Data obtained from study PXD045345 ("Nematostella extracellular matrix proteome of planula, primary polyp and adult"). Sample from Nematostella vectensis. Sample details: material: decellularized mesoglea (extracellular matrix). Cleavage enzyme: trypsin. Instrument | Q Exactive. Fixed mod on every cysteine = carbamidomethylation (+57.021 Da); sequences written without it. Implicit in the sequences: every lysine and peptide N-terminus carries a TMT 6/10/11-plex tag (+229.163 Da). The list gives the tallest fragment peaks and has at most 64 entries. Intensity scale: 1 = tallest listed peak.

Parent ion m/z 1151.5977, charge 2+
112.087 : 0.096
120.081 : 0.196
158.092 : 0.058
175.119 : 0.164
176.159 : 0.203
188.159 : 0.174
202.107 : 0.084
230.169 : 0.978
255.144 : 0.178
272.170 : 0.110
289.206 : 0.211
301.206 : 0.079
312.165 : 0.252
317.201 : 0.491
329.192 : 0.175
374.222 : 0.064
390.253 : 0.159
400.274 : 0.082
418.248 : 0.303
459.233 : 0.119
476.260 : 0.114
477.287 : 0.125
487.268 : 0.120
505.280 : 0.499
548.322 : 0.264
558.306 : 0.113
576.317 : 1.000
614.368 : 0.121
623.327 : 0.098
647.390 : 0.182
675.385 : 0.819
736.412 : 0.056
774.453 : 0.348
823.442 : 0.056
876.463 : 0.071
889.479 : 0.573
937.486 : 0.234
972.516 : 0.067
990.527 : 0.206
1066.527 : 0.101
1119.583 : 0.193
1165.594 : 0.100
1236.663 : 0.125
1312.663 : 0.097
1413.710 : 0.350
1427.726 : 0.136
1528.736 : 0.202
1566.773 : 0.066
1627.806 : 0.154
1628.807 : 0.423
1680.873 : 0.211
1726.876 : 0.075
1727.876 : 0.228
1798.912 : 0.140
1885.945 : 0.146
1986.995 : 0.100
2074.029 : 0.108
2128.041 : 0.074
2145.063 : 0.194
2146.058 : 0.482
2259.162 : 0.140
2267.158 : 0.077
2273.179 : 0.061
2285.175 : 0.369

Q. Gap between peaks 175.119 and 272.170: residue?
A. Delta = 97.051; match: proline (P) (residue mass 97.053).

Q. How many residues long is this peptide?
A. Peptide length = 19 residues.

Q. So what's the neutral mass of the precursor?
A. 2301.181 Da, where the mass equals 2 times (m/z − 1.00728).

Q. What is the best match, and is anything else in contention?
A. STSAVVDTFVENSLFFGPR - 99%

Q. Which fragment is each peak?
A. 576.317 is b4, 230.169 is intact tag, 675.385 is b5, 889.479 is b7, 505.280 is b3, 317.201 is b1, 1413.710 is y12, 774.453 is b6, 418.248 is b2, 548.322 is a4, 312.165 is y3-NH3, 937.486 is y8, 289.206 is a1, 990.527 is b8, 1528.736 is y13, 120.081 is imm F, 1119.583 is b9-H2O, 647.390 is a5, 255.144 is y2-NH3, 329.192 is y3, 175.119 is y1, 390.253 is a2, 1627.806 is y14, 1236.663 is b10, 477.287 is a3, 487.268 is b3-H2O, 459.233 is y4-NH3, 476.260 is y4, 558.306 is b4-H2O, 272.170 is y2, 1066.527 is y9, 1165.594 is y10, 623.327 is y5, 1312.663 is y11, 112.087 is imm R-NH3, 1726.876 is y15, 972.516 is b8-H2O, 1566.773 is b13, 158.092 is y1-NH3, 736.412 is y6, 823.442 is y7

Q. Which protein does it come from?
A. COMM domain-containing protein 5 (NEMVEDRAFT_v1g226878, A7S655), residues 7 to 25.